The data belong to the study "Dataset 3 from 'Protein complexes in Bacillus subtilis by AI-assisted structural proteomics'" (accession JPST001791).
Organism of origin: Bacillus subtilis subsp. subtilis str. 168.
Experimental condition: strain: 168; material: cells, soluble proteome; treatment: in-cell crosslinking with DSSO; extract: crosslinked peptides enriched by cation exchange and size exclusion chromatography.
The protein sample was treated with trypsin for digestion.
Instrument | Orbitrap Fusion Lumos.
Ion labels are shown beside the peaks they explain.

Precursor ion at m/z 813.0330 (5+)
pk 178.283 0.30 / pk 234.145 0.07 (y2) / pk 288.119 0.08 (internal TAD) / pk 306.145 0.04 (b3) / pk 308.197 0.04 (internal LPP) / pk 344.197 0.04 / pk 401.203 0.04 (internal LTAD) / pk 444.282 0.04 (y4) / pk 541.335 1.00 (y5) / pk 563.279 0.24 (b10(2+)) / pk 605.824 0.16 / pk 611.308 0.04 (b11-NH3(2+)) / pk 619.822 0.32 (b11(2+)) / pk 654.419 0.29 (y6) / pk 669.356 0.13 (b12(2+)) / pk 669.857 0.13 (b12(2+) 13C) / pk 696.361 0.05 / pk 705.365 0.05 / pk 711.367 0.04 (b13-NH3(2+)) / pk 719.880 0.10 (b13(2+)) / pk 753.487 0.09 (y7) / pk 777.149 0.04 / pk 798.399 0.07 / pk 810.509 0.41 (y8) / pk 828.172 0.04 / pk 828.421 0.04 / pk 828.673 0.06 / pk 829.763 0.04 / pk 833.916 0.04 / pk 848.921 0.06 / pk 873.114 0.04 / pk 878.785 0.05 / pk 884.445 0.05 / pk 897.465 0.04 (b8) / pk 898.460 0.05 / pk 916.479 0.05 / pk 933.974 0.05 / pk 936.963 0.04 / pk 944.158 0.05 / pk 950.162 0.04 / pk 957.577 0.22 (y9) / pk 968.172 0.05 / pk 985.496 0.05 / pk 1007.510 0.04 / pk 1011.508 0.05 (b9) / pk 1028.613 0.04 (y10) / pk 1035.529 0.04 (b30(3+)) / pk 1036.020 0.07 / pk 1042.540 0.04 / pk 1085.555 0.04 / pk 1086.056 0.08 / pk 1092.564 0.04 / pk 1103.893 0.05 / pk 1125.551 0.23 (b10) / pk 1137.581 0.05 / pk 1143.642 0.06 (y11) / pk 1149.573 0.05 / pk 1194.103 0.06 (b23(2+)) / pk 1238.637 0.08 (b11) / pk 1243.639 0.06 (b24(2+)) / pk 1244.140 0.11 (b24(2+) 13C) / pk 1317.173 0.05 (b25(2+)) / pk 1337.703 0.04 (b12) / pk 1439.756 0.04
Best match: AAYPIHMINNIVTPSMAGHPSAIVFLTADAFGVLPPISK (confidence 99%)
PTMs: none
Molecular formula: C188H294N46O50S2
Theoretical neutral mass: 4060.1318 Da
Matched intensity: 68%